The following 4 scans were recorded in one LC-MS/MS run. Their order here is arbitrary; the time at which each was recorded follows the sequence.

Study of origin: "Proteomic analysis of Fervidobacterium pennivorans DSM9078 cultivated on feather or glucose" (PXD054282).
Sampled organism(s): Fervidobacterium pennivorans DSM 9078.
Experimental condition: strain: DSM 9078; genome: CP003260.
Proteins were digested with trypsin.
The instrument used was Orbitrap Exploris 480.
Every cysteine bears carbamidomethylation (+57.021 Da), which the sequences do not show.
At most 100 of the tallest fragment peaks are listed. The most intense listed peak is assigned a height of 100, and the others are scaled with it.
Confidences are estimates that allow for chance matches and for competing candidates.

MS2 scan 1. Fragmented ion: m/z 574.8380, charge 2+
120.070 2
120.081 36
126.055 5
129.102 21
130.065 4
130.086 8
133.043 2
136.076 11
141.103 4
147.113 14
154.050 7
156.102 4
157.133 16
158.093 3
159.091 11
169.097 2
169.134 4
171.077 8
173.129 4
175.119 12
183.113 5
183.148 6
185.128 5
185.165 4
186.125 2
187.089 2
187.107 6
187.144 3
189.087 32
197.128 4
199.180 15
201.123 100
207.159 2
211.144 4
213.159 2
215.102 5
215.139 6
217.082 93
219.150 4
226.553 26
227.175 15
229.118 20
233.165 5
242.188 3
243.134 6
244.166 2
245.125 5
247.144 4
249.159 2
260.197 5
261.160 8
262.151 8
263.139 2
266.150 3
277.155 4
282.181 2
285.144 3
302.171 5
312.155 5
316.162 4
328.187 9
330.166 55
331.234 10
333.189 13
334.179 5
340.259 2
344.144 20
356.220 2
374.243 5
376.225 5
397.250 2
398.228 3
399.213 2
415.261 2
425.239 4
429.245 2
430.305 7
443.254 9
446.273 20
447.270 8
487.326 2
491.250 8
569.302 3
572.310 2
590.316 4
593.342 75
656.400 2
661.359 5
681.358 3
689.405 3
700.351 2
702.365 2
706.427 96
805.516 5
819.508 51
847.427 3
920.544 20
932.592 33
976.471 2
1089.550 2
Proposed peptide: SELLLFLASR - 0.99
Marked peaks:
ion	m/z
y6+	706.43
b2+	217.08
y5+	593.34
b3+	330.17
y7+	819.51
imm(F)	120.08
y8+	932.59
a2+	189.09
y4+	446.27
int LA-CO	157.13
int LL-CO	199.18
int LL	227.18
y3+	333.19
y1+	175.12
b4+	443.25
y2+	262.15
int LF	261.16
int EL-CO	215.14
int EL	243.13
b3-H2O+	312.16
a3+	302.17
int LLF	374.24
y2-NH3+	245.13
int LA	185.13
int LF-CO	233.17
y3-NH3+	316.16
b4-H2O+	425.24
y6-NH3+	689.41
y1-NH3+	158.09
int LLL	340.26
y4-NH3+	429.25
int ELL	356.22
int LLLF	487.33
Looks chimeric with: DIDVLYVALK (2+), giving y1+ 147.11, b2+ 229.12, y2+ 260.20, y3+ 331.23, b3+ 344.14, y4+ 430.31, y7+ 805.52, y8+ 920.54
Recorded at 91.8 min

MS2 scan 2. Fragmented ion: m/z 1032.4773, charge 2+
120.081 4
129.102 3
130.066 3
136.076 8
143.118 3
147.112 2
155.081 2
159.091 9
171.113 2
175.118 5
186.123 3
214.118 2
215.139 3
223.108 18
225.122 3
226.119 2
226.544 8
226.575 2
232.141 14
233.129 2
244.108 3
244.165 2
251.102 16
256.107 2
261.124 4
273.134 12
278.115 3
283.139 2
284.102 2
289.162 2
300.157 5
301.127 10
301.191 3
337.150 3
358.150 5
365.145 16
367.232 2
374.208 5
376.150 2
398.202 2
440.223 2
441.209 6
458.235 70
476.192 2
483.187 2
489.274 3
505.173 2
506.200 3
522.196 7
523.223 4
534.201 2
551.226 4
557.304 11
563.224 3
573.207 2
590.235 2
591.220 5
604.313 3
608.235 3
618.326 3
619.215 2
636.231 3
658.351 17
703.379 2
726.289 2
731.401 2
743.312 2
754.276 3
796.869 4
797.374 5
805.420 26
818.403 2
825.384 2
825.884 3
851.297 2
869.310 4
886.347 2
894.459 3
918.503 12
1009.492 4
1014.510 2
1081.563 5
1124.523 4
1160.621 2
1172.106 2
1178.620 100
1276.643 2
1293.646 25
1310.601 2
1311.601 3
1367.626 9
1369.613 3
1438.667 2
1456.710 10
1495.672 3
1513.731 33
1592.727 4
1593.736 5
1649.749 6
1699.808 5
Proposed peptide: SYNWGYDPYLFTVPEGR - 0.99
Marked peaks:
ion	m/z
y10+	1178.62
y4+	458.24
y13+	1513.73
y7+	805.42
y11+	1293.65
a2+	223.11
y6+	658.35
b2+	251.10
b3+	365.15
y2+	232.14
y8+	918.50
int NW-CO	273.13
y5+	557.30
y12+	1456.71
int NW	301.13
imm(W)	159.09
imm(Y)	136.08
int WGYD	522.20
y4-NH3+	441.21
y1+	175.12
b5-NH3+	591.22
y14+	1699.81
int NWG	358.15
int PYL	374.21
y9+	1081.56
imm(F)	120.08
b7-NH3+	869.31
int PY	261.12
b4+	551.23
int WG	244.11
b6-NH3+	754.28
int YN	278.12
a3+	337.15
int PY-CO	233.13
b4-NH3+	534.20
y4-H2O+	440.22
int YDP	376.15
b5-H2O+	590.24
Recorded at 95.1 min

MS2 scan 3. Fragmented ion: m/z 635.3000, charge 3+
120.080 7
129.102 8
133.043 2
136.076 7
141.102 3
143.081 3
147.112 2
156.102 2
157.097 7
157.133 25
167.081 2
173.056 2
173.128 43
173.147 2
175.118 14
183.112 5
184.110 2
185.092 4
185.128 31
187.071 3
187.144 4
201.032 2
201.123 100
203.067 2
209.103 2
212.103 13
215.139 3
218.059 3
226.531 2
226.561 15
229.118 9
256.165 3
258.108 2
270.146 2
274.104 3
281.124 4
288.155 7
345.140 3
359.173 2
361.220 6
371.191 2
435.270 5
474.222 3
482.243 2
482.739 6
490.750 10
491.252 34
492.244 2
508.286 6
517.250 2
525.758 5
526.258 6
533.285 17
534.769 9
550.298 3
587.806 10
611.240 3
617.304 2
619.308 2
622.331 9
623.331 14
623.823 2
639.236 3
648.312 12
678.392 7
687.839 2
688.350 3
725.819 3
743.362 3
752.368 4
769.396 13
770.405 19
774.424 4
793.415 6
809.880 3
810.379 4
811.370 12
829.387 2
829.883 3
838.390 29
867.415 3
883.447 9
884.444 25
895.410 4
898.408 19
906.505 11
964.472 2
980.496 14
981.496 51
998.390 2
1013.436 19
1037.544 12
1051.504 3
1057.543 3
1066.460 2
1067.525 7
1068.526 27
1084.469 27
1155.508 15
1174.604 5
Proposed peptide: DLGDEEAHMLDKDFIR - 0.99
Marked peaks:
ion	m/z
a2+	201.12
y14++	838.39
y1+	175.12
y10++	623.33
y8+	1037.54
y7+	906.51
y9++	587.81
b2+	229.12
imm(F)	120.08
y5+	678.39
y6+	793.42
y3+	435.27
y9+	1174.60
y12++	752.37
y13++ M+1	810.38
y4+	550.30
y14-NH3++	829.88
y13++	809.88
y12-H2O++	743.36
b9+	998.39
y14-H2O++	829.39
y11++	687.84
Looks chimeric with: SLSPNFNFSVR (2+), giving b3+ 288.16, y3+ 361.22, y4+ 508.29, y5+ 622.33, y6+ 769.40, y7+ 883.45, y8+ 980.50, y9+ 1067.53
Recorded at 69.2 min

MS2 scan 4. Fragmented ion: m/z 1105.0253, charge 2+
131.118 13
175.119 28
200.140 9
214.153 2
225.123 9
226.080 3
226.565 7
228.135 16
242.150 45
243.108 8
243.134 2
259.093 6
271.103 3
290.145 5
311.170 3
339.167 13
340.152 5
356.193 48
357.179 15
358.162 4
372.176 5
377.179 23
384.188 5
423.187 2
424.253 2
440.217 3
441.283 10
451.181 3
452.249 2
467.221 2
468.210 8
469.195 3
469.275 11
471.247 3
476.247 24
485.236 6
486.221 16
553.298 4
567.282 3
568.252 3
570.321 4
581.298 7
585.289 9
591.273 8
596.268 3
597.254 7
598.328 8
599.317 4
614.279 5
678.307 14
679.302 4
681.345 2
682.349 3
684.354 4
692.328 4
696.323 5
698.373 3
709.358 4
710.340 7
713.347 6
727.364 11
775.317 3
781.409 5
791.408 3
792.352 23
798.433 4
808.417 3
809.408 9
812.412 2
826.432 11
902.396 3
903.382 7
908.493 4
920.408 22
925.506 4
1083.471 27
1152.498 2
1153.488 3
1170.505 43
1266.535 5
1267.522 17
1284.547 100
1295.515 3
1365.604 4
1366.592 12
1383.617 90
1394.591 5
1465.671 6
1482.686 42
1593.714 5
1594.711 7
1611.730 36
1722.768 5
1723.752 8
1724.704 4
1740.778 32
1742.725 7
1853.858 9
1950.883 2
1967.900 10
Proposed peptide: LQNLEEVVNSYQNSDVSDR - 0.99
Marked peaks:
ion	m/z
y11+	1284.55
y12+	1383.62
b3+	356.19
b2+	242.15
y10+	1170.51
y13+	1482.69
y14+	1611.73
y15+	1740.78
y1+	175.12
y9+	1083.47
y4+	476.25
y7+	792.35
y3+	377.18
y8+	920.41
y11-NH3+	1267.52
int NL	228.14
int NLEE	486.22
int NLE	357.18
y6+	678.31
b3-NH3+	339.17
y12-NH3+	1366.59
b4+	469.28
b7+	826.43
b6+	727.36
a4+	441.28
y17+	1967.90
b7-NH3+	809.41
b2-NH3+	225.12
y16+	1853.86
int NL-CO	200.14
y15-NH3+	1723.75
y5+	591.27
int QN	243.11
y8-NH3+	903.38
b6-NH3+	710.34
y14-NH3+	1594.71
b5-NH3+	581.30
int EE	259.09
int QNLE	485.24
y13-NH3+	1465.67
y15-H2O+	1722.77
y2+	290.15
y11-H2O+	1266.54
y14-H2O+	1593.71
int LEE	372.18
int EEV-H2O	340.15
a7+	798.43
b8+	925.51
y12-H2O+	1365.60
int EEV	358.16
b6-H2O+	709.36
y7-NH3+	775.32
y10-NH3+	1153.49
b7-H2O+	808.42
int LEEV	471.25
y8-H2O+	902.40
y17-NH3+	1950.88
b4-NH3+	452.25
a2+	214.15
y10-H2O+	1152.50
int LE	243.13
Recorded at 72.7 min